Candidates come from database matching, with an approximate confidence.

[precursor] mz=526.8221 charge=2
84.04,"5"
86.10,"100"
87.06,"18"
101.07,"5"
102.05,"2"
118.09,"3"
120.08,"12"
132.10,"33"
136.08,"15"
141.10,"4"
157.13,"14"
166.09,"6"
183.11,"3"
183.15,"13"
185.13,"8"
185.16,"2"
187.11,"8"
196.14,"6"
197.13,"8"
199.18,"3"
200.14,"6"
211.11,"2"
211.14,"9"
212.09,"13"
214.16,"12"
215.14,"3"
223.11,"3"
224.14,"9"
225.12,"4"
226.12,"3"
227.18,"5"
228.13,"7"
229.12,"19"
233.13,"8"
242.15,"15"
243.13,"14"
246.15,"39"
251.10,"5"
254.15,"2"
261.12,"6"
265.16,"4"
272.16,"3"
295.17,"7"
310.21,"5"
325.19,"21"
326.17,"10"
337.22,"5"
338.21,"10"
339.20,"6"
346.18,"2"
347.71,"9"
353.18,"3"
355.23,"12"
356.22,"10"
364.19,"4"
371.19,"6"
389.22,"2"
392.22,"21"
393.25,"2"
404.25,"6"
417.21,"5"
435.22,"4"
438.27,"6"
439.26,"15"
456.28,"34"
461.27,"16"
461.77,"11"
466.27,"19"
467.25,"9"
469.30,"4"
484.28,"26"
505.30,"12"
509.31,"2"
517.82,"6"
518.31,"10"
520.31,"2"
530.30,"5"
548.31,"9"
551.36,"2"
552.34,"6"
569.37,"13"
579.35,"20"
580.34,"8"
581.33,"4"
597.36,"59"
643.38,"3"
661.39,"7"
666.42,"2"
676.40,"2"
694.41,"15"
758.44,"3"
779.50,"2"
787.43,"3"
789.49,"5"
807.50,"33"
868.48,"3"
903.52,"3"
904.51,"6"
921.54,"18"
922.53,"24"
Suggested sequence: QLLELPLNL
Confidence: 0.99
Also possible: none in contention
Formula: C49H85N11O14
Calculated monoisotopic mass: 1051.6277 Da
Precursor error: +1.8 ppm
Explained intensity: 67%
Bond coverage: 7 of 8
Stretches of unproven order: Q1-L2
Annotation: 132.10 [y1], 246.15 [y2], 456.28 [y4], 569.37 [y5], 242.15 [b2], 355.23 [b3], 484.28 [b4], 597.36 [b5], 694.41 [b6], 807.50 [b7], 921.54 [b8], 228.13 [y2-H2O], 229.12 [y2-NH3], 438.27 [y4-H2O], 439.26 [y4-NH3], 552.34 [y5-NH3], 224.14 [b2-H2O], 225.12 [b2-NH3], 337.22 [b3-H2O], 338.21 [b3-NH3], 466.27 [b4-H2O], 467.25 [b4-NH3], 579.35 [b5-H2O], 580.34 [b5-NH3], 676.40 [b6-H2O], 789.49 [b7-H2O], 904.51 [b8-NH3], 101.07 [a1], 214.16 [a2], 666.42 [a6], 779.50 [a7], 517.82 [prec-H2O++], 518.31 [prec-NH3++], 183.15 [internal-LP-CO], 199.18 [internal-LL-CO], 211.14 [internal-LP], 215.14 [internal-LE-CO], 227.18 [internal-LL], 243.13 [internal-LE], 325.19 [internal-PLN], 356.22 [internal-LLE], 469.30 [internal-LLEL], 84.04 [immonium E-H2O], 86.10 [immonium L/I], 87.06 [immonium N], 102.05 [immonium E]

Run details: Source organism: Homo sapiens. The sample: run type: fraction series; strain: SK-N-MC expressing HLA-A*02:01; material: cells; health: Ewing sarcoma; treatment: interferon gamma; dose: 100 IU/mL; time: 24 h; extract: HLA class I peptides (bb7.2 immunoprecipitation); fraction: 4. There was no protease digestion in this experiment. Data were collected with HCD fragmentation on Orbitrap Fusion.